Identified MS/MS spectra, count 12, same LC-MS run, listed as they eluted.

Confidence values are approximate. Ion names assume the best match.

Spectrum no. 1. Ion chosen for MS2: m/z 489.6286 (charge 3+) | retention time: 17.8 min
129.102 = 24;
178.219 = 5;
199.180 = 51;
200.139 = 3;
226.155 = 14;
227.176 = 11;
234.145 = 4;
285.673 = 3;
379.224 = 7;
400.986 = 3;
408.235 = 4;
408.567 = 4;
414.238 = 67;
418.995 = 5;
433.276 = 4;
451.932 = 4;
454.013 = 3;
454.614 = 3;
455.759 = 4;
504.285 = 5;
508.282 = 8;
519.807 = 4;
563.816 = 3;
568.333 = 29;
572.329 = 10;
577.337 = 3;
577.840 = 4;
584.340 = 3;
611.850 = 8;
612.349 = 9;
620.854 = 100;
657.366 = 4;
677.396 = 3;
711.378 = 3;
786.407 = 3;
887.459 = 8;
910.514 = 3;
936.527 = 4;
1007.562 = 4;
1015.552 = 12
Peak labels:
  234.145 y2
  433.276 y4
  285.673 y5++
  657.366 y6
  786.407 y7
  887.459 y8
  1015.552 y9
  508.282 y9++
  572.329 y10++
  620.854 y11++
  414.238 y11+++
  677.396 y12++
  451.932 y12+++
  227.176 b2
  563.816 y10-NH3++
  611.850 y11-H2O++
  199.180 a2
  200.139 internal-KA
  226.155 internal-PK
  584.340 internal-PKKTE
  612.349 y11-H2O++ iso1
Candidate: LLPKKTESHKAKS, 99%
Backbone bonds with an ion: 10 of 12 | Protein match: Histone H2A type 2-C (H2AC20, Q16777) | Organism: Homo sapiens | Neutral mass: 1465.864 Da

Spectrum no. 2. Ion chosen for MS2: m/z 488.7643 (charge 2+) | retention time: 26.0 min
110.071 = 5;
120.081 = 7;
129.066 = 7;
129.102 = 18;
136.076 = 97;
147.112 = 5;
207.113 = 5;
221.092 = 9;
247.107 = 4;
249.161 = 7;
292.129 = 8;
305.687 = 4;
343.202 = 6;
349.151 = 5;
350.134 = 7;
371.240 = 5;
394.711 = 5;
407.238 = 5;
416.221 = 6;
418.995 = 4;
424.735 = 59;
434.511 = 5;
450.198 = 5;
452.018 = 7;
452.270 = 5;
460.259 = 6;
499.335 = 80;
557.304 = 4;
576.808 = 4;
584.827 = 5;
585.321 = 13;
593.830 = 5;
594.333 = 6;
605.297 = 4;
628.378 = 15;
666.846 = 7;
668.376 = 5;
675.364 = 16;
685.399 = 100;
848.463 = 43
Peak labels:
  147.112 y1
  499.335 y4
  628.378 y5
  685.399 y6
  343.202 y6++
  848.463 y7
  424.735 y7++
  129.066 b2
  292.129 b3
  349.151 b4
  129.102 y1-H2O
  305.687 y5-H2O++
  668.376 y6-NH3
  416.221 y7-NH3++
  221.092 internal-YG
  350.134 internal-YGE
  136.076 immonium Y
Candidate: GAYGEPRVK, 99%
Backbone bonds with an ion: 5 of 8 | Protein match: Delta(24)-sterol reductase (DHCR24, Q15392) | Organism: Homo sapiens | Neutral mass: 975.514 Da

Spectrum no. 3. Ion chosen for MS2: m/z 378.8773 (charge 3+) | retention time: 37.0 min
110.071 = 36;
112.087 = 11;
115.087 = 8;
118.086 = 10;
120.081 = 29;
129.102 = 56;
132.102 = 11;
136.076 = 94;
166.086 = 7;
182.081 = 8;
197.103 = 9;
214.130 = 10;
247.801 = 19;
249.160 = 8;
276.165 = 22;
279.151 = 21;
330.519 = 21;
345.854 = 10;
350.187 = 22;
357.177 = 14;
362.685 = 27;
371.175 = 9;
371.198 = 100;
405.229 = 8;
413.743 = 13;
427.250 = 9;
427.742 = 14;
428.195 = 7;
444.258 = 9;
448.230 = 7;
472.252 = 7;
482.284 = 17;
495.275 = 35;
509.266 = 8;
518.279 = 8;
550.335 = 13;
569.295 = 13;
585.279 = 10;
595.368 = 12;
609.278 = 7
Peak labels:
  118.086 y1
  550.335 y4
  214.130 b2
  448.230 b4
  371.198 b6++
  427.742 b7++
  197.103 b2-NH3
  362.685 b6-NH3++
  110.071 immonium H
  112.087 immonium R-NH3
  120.081 immonium F
  136.076 immonium Y
Candidate: GRFSHRIYV, 99%
Backbone bonds with an ion: 6 of 8 | Protein match: Dolichyl-diphosphooligosaccharide--protein glycosyltransferase subunit STT3A (STT3A, P46977) | Organism: Homo sapiens | Neutral mass: 1133.610 Da

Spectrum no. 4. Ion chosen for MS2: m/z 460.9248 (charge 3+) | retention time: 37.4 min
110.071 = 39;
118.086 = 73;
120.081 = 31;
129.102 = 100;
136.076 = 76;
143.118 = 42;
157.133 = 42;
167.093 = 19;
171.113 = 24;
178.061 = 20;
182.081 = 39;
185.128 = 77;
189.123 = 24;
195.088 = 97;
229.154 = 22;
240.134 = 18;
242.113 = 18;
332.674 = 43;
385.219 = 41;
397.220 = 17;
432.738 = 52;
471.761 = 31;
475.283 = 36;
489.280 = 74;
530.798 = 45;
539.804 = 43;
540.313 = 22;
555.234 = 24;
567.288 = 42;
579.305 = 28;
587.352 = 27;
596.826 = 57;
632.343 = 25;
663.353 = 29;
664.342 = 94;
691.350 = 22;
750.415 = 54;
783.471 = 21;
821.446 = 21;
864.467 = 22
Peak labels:
  118.086 y1
  189.123 y2
  195.088 b2
  397.220 b8++
  864.467 b9
  432.738 b9++
  489.280 b10++
  539.804 b11++
  596.826 b12++
  632.343 b13++
  171.113 y2-H2O
  530.798 b11-H2O++
  167.093 a2
  110.071 immonium H
Candidate: GHGKKVADALTNAV, 99%
Backbone bonds with an ion: 7 of 13 | Protein match: Hemoglobin subunit alpha (HBA1, P69905) | Organism: Homo sapiens | Neutral mass: 1379.753 Da

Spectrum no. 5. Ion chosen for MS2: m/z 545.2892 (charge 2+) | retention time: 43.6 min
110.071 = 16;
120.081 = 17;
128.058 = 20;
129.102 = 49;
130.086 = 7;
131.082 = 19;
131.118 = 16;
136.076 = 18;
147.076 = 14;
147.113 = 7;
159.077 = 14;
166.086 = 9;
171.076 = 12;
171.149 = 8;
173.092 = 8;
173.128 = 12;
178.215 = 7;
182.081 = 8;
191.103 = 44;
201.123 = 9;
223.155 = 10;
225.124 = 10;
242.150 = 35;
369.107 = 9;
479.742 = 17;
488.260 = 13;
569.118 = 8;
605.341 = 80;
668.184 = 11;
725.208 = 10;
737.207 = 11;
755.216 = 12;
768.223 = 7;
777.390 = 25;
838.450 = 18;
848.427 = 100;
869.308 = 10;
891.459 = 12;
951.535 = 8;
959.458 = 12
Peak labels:
  182.081 y1
  605.341 y5
  777.390 y7
  848.427 y8
  242.150 b2
  959.458 y9-NH3
  479.742 y9-H2O++
  225.124 b2-NH3
  136.076 immonium Y
Candidate: IQAGDPVARY, 90%
Backbone bonds with an ion: 4 of 9 | Protein match: DNA-directed RNA polymerases I, II, and III subunit RPABC1 (POLR2E, P19388) | Organism: Homo sapiens | Neutral mass: 1088.564 Da

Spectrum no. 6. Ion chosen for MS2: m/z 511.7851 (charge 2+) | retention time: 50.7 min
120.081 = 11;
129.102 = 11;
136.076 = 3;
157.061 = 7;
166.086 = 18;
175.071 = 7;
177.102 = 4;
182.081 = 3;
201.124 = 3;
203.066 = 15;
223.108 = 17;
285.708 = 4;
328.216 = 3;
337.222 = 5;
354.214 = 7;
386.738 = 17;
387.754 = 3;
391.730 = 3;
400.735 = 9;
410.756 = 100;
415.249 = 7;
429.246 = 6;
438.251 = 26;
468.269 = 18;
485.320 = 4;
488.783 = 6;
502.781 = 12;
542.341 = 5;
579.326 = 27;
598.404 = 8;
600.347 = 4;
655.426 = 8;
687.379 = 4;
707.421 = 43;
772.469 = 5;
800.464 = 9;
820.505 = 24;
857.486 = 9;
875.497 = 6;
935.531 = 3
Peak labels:
  166.086 y1
  223.108 y2
  579.326 y5
  707.421 y6
  354.214 y6++
  820.505 y7
  410.756 y7++
  935.531 y8
  468.269 y8++
  203.066 b2
  600.347 b5
  687.379 b6
  800.464 b7
  400.735 b7++
  857.486 b8
  429.246 b8++
  391.730 b7-H2O++
  175.071 a2
  772.469 a7
  502.781 parent-H2O++
  201.124 internal-SL
  485.320 internal-LKRS
  120.081 immonium F
Candidate: SDLKRSLGF, 99%
Backbone bonds with an ion: 8 of 8 | Protein match: Group XIIB secretory phospholipase A2-like protein (PLA2G12B, Q9BX93) | Organism: Homo sapiens | Neutral mass: 1021.556 Da

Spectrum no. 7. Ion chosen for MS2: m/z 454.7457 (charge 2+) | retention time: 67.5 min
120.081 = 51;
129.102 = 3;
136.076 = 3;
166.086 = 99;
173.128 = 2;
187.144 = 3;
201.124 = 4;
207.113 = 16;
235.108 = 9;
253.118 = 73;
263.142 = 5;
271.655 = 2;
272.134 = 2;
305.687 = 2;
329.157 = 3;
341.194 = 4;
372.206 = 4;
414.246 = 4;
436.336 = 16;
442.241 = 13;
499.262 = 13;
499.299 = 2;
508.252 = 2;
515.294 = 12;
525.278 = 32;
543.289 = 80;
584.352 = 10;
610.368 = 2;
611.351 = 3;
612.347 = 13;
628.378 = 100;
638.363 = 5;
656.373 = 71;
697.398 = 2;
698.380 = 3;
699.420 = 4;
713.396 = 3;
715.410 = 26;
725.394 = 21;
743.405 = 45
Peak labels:
  166.086 y1
  253.118 y2
  272.134 b2
  329.157 b3
  442.241 b4
  543.289 b5
  656.373 b6
  743.405 b7
  372.206 b7++
  235.108 y2-H2O
  525.278 b5-H2O
  263.142 b5-H2O++
  638.363 b6-H2O
  725.394 b7-H2O
  414.246 a4
  515.294 a5
  628.378 a6
  715.410 a7
  173.128 internal-IS-CO
  201.124 internal-IS
  120.081 immonium F
Candidate: RDGLTISF, 99%
Backbone bonds with an ion: 6 of 7 | Neutral mass: 907.477 Da

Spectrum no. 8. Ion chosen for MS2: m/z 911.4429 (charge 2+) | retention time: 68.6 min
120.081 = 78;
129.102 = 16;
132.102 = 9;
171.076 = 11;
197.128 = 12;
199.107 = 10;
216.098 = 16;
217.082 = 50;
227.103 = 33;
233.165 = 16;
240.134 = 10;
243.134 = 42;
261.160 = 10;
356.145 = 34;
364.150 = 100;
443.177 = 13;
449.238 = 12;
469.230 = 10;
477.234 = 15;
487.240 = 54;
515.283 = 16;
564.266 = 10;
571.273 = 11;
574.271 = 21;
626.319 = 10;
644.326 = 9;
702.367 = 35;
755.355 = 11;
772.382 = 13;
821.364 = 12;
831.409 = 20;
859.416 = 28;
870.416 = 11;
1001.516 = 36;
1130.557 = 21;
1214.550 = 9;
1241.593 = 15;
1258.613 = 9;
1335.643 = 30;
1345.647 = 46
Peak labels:
  132.102 y1
  487.240 y4
  574.271 y5
  702.367 y6
  831.409 y7
  1001.516 y9
  1130.557 y10
  1258.613 y11
  1345.647 y12
  217.082 b2
  364.150 b3
  477.234 b4
  564.266 b5
  821.364 b7
  1335.643 b12
  243.134 y2-H2O
  469.230 y4-H2O
  1241.593 y11-NH3
  449.238 a4
  199.107 internal-PE-CO
  216.098 internal-SQ
  227.103 internal-PE
  233.165 internal-FL-CO
  261.160 internal-FL
  356.145 internal-PEE
  443.177 internal-SPEE
  120.081 immonium F
Candidate: TDFLSQEGLEKSPEEI, 99%
Backbone bonds with an ion: 11 of 15 | Protein match: 3-mercaptopyruvate sulfurtransferase (MPST, P25325) | Organism: Homo sapiens | Neutral mass: 1820.871 Da

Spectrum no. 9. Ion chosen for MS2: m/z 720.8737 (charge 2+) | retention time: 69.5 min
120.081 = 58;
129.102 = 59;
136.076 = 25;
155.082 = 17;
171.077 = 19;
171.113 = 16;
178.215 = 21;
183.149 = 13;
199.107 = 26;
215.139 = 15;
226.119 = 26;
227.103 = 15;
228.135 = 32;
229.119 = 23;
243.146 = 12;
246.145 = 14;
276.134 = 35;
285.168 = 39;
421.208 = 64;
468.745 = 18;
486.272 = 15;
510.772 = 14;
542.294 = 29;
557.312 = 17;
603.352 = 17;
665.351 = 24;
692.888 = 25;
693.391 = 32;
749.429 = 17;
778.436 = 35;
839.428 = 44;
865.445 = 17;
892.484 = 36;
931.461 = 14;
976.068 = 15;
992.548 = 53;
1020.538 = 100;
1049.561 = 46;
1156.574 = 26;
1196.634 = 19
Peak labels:
  421.208 y4
  1156.574 y10
  285.168 b2
  665.351 b5
  778.436 b6
  892.484 b7
  1020.538 b8
  510.772 b8++
  992.548 a8
  120.081 immonium F
Candidate: RQPPWLNQPTGF, 90%
Backbone bonds with an ion: 5 of 11 | Protein match: LIM domain only protein 7 (LMO7, Q8WWI1) | Organism: Homo sapiens | Neutral mass: 1439.733 Da

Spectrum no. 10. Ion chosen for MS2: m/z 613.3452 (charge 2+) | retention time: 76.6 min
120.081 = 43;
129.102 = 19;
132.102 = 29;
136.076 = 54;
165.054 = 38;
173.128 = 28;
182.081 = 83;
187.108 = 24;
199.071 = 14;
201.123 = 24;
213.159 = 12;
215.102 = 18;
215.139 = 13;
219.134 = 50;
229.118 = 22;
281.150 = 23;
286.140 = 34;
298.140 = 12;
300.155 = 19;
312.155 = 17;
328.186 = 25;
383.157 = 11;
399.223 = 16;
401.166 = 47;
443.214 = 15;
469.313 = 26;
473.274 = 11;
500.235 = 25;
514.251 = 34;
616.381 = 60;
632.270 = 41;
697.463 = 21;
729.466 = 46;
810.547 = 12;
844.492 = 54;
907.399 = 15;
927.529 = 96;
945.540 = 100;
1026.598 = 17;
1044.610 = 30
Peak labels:
  182.081 y1
  281.150 y2
  469.313 b4
  616.381 b5
  729.466 b6
  844.492 b7
  945.540 b8
  473.274 b8++
  1044.610 b9
  927.529 b8-H2O
  1026.598 b9-H2O
  173.128 internal-TV-CO
  201.123 internal-TV
  213.159 internal-VL
  229.118 internal-LD
  120.081 immonium F
  136.076 immonium Y
Candidate: KQVLFLDTVY, 99%
Backbone bonds with an ion: 6 of 9 | Protein match: Apolipoprotein B-100 (APOB, P04114) | Organism: Homo sapiens | Neutral mass: 1224.676 Da

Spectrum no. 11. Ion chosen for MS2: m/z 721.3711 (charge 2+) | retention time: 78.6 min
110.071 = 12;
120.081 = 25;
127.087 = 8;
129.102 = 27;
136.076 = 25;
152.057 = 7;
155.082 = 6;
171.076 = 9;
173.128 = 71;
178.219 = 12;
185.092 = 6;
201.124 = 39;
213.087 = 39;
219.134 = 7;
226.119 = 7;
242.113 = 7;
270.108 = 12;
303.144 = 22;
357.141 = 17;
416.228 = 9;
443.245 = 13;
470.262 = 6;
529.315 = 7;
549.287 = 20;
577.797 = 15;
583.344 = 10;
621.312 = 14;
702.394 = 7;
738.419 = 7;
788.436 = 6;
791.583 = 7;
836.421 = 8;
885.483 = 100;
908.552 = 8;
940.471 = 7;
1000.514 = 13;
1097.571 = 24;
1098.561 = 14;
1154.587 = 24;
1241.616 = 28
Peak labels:
  303.144 y2
  416.228 y3
  529.315 y4
  788.436 y7
  885.483 y8
  443.245 y8++
  1000.514 y9
  1097.571 y10
  549.287 y10++
  1154.587 y11
  577.797 y11++
  1241.616 y12
  621.312 y12++
  201.124 b2
  173.128 a2
  127.087 internal-GP-CO
  155.082 internal-GP
  185.092 internal-PS
  213.087 internal-PD
  242.113 internal-SGP
  270.108 internal-GPD
  357.141 internal-SGPD
  470.262 internal-PSTAI
  583.344 internal-PSTAIL
  110.071 immonium H
  120.081 immonium F
Candidate: SLSGPDPSTAILHF, 99%
Backbone bonds with an ion: 9 of 13 | Protein match: Microsomal glutathione S-transferase 1 (MGST1, P10620) | Organism: Homo sapiens | Neutral mass: 1440.728 Da

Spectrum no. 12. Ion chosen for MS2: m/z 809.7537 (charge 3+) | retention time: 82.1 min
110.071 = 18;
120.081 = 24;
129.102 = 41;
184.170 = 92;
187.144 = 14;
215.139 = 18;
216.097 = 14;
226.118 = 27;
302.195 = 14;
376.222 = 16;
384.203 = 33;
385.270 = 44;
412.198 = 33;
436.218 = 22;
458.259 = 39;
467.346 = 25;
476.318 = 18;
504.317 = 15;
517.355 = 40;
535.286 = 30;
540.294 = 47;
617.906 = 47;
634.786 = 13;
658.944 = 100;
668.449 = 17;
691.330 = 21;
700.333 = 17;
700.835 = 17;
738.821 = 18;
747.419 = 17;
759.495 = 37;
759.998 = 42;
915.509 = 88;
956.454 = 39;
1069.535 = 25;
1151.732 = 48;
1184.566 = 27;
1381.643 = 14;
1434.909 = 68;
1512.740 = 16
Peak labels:
  376.222 y3
  504.317 y4
  747.419 y6
  915.509 y8
  458.259 y8++
  215.139 b2
  956.454 b9
  1069.535 b10
  1184.566 b11
  700.333 b13++
  1512.740 b14
  1381.643 b13-H2O
  691.330 b13-H2O++
  187.144 a2
  226.118 internal-PAG
  412.198 internal-PAGW
  540.294 internal-PAGWK
  110.071 immonium H
  120.081 immonium F
  700.835 b13++ iso1
Candidate: ITAQNHGYALDNTLPAGWKPLF, 90%
Backbone bonds with an ion: 9 of 21 | Protein match: Carbamoyl-phosphate synthase [ammonia], mitochondrial (CPS1, P31327) | Organism: Homo sapiens | Neutral mass: 2426.239 Da

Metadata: Origin (species): Homo sapiens. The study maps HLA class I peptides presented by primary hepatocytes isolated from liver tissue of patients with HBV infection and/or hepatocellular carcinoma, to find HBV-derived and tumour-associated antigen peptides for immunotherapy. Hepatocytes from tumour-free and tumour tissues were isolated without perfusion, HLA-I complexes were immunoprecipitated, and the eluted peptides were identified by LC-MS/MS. No protease digestion was performed before the peptides were measured. Which instrument and fragmentation? Orbitrap Fusion Lumos and HCD.